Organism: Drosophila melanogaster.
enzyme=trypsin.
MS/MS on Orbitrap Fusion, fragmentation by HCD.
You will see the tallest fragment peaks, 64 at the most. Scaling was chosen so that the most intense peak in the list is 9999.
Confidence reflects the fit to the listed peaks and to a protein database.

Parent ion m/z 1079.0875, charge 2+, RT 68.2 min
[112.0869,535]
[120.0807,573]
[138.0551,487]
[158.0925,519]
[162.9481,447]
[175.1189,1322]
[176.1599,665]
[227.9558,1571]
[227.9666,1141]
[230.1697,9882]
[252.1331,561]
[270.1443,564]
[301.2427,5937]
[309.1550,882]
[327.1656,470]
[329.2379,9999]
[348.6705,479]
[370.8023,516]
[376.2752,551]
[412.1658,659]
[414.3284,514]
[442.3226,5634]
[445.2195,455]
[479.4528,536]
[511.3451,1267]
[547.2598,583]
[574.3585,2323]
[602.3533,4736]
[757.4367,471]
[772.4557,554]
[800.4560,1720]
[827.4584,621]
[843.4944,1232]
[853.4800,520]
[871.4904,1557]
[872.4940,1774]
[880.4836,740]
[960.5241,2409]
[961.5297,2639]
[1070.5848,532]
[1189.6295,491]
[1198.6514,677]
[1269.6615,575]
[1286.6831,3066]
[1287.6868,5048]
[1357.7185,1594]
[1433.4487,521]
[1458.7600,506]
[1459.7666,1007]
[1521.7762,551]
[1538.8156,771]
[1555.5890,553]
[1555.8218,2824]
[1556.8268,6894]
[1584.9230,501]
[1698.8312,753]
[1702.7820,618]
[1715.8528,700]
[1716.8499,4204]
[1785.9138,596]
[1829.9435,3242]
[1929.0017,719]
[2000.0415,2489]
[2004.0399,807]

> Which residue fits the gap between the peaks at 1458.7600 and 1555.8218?
The separation is 97.0618, consistent with proline (P) at residue mass 97.0528.

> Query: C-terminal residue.
Arginine (R).

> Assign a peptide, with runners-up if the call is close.
[TMT6plex]-VIC[Carbamidomethyl]PTAPTQPVSLNAGFR (99%)

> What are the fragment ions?
175.1189 [y1] | 960.5241 [y9] | 1189.6295 [y11] | 1286.6831 [y12] | 1357.7185 [y13] | 1458.7600 [y14] | 1555.8218 [y15] | 1715.8528 [y16] | 329.2379 [b1] | 442.3226 [b2] | 602.3533 [b3] | 800.4560 [b5] | 871.4904 [b6] | 158.0925 [y1-17] | 547.2598 [y5-17] | 1269.6615 [y12-17] | 1698.8312 [y16-17] | 853.4800 [b6-18] | 301.2427 [a1] | 414.3284 [a2] | 574.3585 [a3] | 772.4557 [a5] | 843.4944 [a6] | 252.1331 [internal PTA-18] | 270.1443 [internal PTA] | 309.1550 [internal PTQ-18] | 327.1656 [internal PTQ] | 112.0869 [Imm-R-17] | 120.0807 [Imm-F] | 230.1697 [intact tag] | 961.5297 [y9 isotope]

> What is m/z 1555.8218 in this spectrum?
m/z 1555.8218 is due to y15, that is, the last 15 residues (PTAPTQPVSLNAGFR), charge 1+.